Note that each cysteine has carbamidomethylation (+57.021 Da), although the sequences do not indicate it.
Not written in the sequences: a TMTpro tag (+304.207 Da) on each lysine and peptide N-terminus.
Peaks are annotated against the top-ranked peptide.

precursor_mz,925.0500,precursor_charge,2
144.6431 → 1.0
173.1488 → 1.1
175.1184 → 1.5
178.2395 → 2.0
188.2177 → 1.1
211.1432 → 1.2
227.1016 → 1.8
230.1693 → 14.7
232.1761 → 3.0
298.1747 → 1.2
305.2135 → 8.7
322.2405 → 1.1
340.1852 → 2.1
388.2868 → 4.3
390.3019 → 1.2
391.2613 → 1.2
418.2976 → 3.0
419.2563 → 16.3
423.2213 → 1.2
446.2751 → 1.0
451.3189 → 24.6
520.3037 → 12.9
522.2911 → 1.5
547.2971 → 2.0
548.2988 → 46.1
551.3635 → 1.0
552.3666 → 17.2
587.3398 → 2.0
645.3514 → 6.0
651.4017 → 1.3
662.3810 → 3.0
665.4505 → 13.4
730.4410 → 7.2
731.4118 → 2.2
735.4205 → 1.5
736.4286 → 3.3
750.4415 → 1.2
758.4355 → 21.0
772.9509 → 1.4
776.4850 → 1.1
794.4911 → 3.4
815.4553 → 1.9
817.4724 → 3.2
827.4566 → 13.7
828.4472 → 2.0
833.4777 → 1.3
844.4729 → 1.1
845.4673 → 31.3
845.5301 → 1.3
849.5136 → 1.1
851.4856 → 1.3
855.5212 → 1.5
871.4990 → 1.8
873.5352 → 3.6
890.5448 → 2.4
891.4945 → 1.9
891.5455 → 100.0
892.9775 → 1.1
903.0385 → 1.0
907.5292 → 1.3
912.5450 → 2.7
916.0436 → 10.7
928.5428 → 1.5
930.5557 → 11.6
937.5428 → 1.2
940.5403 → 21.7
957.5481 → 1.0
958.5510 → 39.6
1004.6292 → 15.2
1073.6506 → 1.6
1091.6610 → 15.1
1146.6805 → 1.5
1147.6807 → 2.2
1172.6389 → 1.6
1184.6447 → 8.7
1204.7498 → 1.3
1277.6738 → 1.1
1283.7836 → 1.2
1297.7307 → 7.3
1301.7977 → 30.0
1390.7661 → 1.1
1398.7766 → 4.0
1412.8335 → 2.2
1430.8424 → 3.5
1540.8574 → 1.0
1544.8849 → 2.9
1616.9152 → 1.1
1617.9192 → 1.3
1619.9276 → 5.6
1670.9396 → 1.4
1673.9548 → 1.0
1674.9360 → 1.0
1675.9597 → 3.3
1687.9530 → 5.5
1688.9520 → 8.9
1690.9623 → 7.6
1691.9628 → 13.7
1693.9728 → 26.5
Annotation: 451.3189 y1 +K; 552.3666 y2 +T; 665.4505 y3 +L; 794.4911 y4 +E; 891.5455 y5 +P; 446.2751 y5++; 1004.6292 y6 +L; 1091.6610 y7 +S; 1204.7498 y8 +L; 1301.7977 y9 +P; 651.4017 y9++; 1430.8424 y10 +E; 419.2563 b1 +N; 548.2988 b2 +E; 645.3514 b3 +P; 758.4355 b4 +L; 845.4673 b5 +S; 958.5510 b6 +L; 1184.6447 b8 +PE; 1297.7307 b9 +L; 1398.7766 b10 +T; 776.4850 y4-H2O; 873.5352 y5-H2O; 1073.6506 y7-H2O; 1283.7836 y9-H2O; 1412.8335 y10-H2O; 827.4566 b5-H2O; 828.4472 b5-NH3; 940.5403 b6-H2O; 391.2613 a1; 520.3037 a2; 730.4410 a4; 817.4724 a5; 930.5557 a6; 916.0436 precursor-H2O++; 211.1432 int PL; 227.1016 int EP; 298.1747 int PLS; 340.1852 int EPL; 305.2135 tag ion
ID: NEPLSLPELTK
Confidence in the match: 99%
Share of listed intensity explained: 75%; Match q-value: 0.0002; Organism: Homo sapiens; Measured neutral mass: 1848.085 Da

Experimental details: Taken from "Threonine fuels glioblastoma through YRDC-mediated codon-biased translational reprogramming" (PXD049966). Species sampled: Homo sapiens. Experimental condition: strain: GSC456; material: glioblastoma stem cells; health: glioblastoma; fraction: 04. Digestion was done with trypsin. Instrument: Orbitrap Fusion Lumos (fragmentation by HCD).